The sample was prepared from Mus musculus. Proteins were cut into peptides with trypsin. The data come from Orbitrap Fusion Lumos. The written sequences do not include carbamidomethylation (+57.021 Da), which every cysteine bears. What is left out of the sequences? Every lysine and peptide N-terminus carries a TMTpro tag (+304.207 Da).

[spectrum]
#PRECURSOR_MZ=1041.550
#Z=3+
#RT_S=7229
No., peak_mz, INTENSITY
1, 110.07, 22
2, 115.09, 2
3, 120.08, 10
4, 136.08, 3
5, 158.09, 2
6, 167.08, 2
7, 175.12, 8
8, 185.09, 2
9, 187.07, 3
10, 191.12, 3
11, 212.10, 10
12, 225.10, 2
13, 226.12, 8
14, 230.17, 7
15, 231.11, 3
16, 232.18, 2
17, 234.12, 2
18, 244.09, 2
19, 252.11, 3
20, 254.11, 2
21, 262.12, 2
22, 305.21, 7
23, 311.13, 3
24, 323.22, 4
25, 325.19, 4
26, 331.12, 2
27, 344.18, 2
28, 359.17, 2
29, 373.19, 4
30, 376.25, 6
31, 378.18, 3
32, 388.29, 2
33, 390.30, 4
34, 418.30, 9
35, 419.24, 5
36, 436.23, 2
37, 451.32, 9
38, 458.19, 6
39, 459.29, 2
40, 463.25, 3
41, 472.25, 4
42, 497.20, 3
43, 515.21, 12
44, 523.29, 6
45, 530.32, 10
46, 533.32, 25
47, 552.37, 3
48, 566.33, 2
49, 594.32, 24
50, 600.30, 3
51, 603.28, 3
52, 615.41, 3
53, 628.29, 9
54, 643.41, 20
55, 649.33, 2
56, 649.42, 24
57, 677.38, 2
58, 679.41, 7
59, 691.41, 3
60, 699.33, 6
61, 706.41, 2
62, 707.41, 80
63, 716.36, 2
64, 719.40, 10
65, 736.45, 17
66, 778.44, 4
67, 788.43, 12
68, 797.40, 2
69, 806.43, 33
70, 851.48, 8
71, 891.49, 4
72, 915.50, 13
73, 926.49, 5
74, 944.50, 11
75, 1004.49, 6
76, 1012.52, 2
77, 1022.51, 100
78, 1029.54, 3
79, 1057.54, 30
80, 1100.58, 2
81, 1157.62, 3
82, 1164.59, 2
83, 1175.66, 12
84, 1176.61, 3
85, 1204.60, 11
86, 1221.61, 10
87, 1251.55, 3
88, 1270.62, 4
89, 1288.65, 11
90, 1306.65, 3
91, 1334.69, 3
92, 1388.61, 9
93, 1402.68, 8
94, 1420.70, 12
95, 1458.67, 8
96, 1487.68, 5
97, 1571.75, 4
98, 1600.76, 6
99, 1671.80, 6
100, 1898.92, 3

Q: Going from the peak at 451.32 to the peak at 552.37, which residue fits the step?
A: Delta = 101.05; match: threonine (T) (residue mass 101.05).

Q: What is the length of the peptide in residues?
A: A total of 24 residues.

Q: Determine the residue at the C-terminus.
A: K = lysine.

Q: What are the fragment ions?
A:
- 120.08: imm(F)
- 244.09: GEG internal
- 305.21: cleaved tag
- 325.19: PNI internal
- 331.12: SGEG internal
- 359.17: FPN internal
- 376.25: b1
- 451.32: y1
- 458.19: PSSGE internal
- 459.29: b2-64
- 472.25: FPNI internal
- 515.21: PSSGEG internal
- 523.29: b2
- 530.32: b3-64
- 552.37: y2
- 566.33: a3
- 594.32: b3
- 643.41: b4-64
- 649.42: y3
- 679.41: a4
- 707.41: b4
- 736.45: y4
- 851.48: y5
- 891.49: b6
- 1157.62: b10-64
- 1164.59: b9
- 1175.66: y8
- 1221.61: b10
- 1334.69: b11

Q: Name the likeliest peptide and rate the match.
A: AM(+15.99)ALPSSGEGLAFFTFPNIDSPTK [confident, 99%]
Probably co-isolated: LDWSHNFTNMLGYTDPQFTELMR [z=3] - y1 175.12, y3 419.24, b2 533.32, y5 649.33, b3 719.40, b4 806.43, b6 1057.54, b7 1204.60